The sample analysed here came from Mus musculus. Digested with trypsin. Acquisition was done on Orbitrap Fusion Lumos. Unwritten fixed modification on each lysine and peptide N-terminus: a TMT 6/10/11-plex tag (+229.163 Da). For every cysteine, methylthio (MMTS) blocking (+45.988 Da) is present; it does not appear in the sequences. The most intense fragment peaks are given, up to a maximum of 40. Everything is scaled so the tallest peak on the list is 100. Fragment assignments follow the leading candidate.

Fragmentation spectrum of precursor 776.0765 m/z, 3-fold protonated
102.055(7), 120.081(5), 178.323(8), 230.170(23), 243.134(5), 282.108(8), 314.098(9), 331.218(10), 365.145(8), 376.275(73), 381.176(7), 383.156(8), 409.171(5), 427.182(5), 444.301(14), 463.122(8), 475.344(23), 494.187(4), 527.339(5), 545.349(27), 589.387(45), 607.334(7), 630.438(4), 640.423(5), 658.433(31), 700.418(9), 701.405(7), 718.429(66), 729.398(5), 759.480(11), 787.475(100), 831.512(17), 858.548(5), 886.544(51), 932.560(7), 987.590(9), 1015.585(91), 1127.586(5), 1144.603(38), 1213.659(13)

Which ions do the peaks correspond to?
  102.06 immonium E
  230.17 tag ion
  243.13 internal-LE
  331.22 b1
  376.28 y1
  444.30 b2
  475.34 y2
  527.34 b3-H2O
  545.35 b3
  589.39 y3
  607.33 y9-H3PO4(2+)
  630.44 a4
  640.42 b4-H2O
  658.43 b4
  700.42 y4-H2O
  701.41 y4-NH3
  718.43 y4
  759.48 a5
  787.48 b5
  831.51 y5
  858.55 a6
  886.54 b6
  932.56 y6
  987.59 a7
  1015.59 b7
  1213.66 y9-H3PO4

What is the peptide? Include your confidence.
TITLEVEPS(ph)DTIENVK
Certainty: 0.98
Other possibilities: nothing close

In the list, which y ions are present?
y1, y2, y3, y4, y5 and y6.

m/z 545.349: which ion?
The annotation at m/z 545.349 is b3, which stands for the first 3 residues (TIT), charge 1+.